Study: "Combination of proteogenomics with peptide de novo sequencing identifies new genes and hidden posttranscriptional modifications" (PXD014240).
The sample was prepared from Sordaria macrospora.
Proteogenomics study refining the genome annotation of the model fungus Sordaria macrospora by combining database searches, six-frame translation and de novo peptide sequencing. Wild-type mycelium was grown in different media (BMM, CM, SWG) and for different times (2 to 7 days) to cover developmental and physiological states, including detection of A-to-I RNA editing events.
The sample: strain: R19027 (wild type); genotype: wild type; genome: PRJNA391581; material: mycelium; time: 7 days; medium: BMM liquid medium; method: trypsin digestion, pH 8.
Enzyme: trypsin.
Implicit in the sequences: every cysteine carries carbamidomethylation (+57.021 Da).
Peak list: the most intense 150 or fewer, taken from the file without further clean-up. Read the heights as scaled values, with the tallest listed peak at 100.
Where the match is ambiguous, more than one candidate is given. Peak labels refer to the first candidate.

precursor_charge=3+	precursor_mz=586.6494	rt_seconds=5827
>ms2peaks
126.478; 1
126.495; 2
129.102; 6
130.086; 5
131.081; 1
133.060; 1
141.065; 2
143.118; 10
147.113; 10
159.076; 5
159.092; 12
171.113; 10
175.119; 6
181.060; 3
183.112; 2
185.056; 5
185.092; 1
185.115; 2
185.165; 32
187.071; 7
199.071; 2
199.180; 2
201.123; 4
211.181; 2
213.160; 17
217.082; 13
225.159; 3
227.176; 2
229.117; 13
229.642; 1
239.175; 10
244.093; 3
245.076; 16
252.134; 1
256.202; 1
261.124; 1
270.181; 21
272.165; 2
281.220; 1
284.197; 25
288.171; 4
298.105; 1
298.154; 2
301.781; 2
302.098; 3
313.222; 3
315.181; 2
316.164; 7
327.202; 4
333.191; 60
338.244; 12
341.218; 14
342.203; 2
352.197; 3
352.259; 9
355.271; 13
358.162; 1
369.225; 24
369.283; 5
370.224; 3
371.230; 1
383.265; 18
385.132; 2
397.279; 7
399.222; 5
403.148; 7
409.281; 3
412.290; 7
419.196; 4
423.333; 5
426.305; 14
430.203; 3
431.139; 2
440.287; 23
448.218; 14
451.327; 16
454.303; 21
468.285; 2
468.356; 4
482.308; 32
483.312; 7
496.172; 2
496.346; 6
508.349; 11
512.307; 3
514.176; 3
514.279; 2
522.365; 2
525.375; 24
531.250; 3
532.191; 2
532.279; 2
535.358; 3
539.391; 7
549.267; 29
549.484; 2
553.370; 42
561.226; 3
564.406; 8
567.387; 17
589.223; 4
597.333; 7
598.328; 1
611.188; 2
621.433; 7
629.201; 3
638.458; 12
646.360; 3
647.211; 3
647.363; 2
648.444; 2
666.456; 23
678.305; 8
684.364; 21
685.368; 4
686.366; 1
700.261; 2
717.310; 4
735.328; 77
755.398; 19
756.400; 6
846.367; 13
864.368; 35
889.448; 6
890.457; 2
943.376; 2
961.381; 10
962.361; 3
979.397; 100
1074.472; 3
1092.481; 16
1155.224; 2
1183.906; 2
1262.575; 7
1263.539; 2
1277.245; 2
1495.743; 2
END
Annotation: 147.11 y1 +K | 333.19 y2 +W | 448.22 y3 +D | 549.27 y4 +T | 678.31 y5 +E | 735.33 y6 +G | 864.37 y7 +E | 979.40 y8 +D | 1092.48 y9 +I | 1262.58 y11 +GL | 213.16 b2 +VL | 270.18 b3 +G | 383.27 b4 +I | 496.35 b5 +L | 553.37 b6 +G | 666.46 b7 +L | 129.10 y1-H2O | 130.09 y1-NH3 | 315.18 y2-H2O | 316.16 y2-NH3 | 430.20 y3-H2O | 531.25 y4-H2O | 717.31 y6-H2O | 846.37 y7-H2O | 961.38 y8-H2O | 962.36 y8-NH3 | 1074.47 y9-H2O | 535.36 b6-H2O | 648.44 b7-H2O | 185.17 a2 | 355.27 a4 | 468.36 a5 | 525.38 a6 | 638.46 a7 | 143.12 internal LG-CO | 171.11 internal LG | 187.07 internal EG | 199.07 internal TD-H2O | 199.18 internal IL-CO | 201.12 internal ID-CO | 217.08 internal TD | 227.18 internal IL | 229.12 internal ID | 245.08 internal DE | 284.20 internal LGI | 302.10 internal DEG | 341.22 internal GILG | 342.20 internal LID | 358.16 internal IDE | 397.28 internal LGIL | 399.22 internal GLID | 403.15 internal GETD | 431.14 internal DEGE | 159.09 immonium W
Assignment: VLGILGLIDEGETDWK
Probability correct: 99%
Monoisotopic mass: 1756.9247 Da
Precursor error: +0.9 ppm
Intensity explained: 65%
Backbone bonds with an ion: 14 of 15
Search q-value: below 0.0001
Taxon: Sordaria macrospora
Order taken from the database: V1-L2
Another precursor seems to contribute: SALM(ox)LLDQLASDLPPR/3 at m/z 585.98, with 159.08 b2 | 175.12 y1 | 369.23 y3 | 419.20 b4 | 482.31 y4 | 532.28 b5 | 597.33 y5 | 684.36 y6 | 755.40 y7